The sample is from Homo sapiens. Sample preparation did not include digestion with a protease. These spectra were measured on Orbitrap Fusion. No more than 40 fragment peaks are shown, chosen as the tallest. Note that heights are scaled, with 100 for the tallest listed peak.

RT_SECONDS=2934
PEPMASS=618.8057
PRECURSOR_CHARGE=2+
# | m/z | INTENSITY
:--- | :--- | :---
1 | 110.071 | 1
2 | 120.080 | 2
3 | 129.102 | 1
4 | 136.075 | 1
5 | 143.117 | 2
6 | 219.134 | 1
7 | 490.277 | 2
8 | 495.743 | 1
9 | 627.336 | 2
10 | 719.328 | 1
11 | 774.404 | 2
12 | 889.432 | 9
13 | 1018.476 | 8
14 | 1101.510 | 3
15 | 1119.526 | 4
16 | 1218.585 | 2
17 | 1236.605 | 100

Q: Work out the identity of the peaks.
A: 219.134 [y2 +TV], 490.277 [b4], 627.336 [b5 +H], 774.404 [b6 +F], 889.432 [b7 +D], 1018.476 [b8 +E], 1119.526 [b9 +T], 1101.510 [b9-H2O], 143.117 [a2], 1236.605 [p], 110.071 [Imm-H], 120.080 [Imm-F], 136.075 [Imm-Y]

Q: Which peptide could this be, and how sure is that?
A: GLYRHFDETV (prob. 99%)

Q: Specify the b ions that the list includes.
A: b4, b5, b6, b7, b8 and b9.